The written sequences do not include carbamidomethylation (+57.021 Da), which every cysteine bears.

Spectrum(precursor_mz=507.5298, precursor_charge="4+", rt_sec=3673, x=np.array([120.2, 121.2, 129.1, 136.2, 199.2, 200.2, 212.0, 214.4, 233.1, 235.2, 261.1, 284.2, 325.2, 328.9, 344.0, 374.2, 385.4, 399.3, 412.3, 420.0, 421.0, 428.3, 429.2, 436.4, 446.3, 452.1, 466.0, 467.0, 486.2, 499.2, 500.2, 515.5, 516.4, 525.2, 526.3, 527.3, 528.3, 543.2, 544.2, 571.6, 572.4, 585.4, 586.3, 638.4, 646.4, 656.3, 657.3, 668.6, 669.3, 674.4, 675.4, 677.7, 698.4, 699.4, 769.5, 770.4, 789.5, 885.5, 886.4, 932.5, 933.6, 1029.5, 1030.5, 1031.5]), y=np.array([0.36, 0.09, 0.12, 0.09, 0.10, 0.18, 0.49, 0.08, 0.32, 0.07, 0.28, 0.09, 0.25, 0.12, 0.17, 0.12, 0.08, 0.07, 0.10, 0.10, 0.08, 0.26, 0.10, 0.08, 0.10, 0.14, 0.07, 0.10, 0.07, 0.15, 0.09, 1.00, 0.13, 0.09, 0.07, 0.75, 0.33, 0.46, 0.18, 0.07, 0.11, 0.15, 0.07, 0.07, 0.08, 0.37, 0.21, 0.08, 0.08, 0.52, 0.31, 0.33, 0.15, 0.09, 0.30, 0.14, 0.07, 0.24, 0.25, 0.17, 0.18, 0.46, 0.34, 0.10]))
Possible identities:
  KLGLDFPNLPYLIDGSHK: almost certain
Mods: none; Monoisotopic mass: 2026.0888 Da; Precursor mass error: +0.7 ppm; Explained intensity: 60%; Termini: one end was not made by the enzyme; Residues whose order the peaks leave open: K1-L4, P7-N8, G15-S16, H17-K18
Matched peaks:
y2: 284.2
y4: 428.3
y5: 543.2
y6: 656.3
y7: 769.5
y7(2+): 385.4
y8: 932.5
y8(2+): 467.0
y9: 1029.5
y9(2+): 515.5
y9(3+): 344.0
y12(2+): 677.7
y12(3+): 452.1
b4: 412.3
b5: 527.3
b6: 674.4
b8: 885.5
y1-18: 129.1
y6-18: 638.4
a6: 646.4
y6(2+) or b6-18(2+): 328.9
immonium F: 120.2
immonium Y: 136.2
y4 isotope: 429.2
b5 isotope: 528.3
y5 isotope: 544.2
y7 isotope: 770.4
y9 isotope: 1030.5

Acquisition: The sample analysed here came from Mus musculus. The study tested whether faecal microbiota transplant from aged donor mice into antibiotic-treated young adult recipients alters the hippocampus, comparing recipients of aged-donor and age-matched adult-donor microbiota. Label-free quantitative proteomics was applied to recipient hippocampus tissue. Digestion protease: trypsin. Spectra from Orbitrap Fusion ETD, fragmentation method HCD. MS2 resolution: low (0.5 m/z tolerance).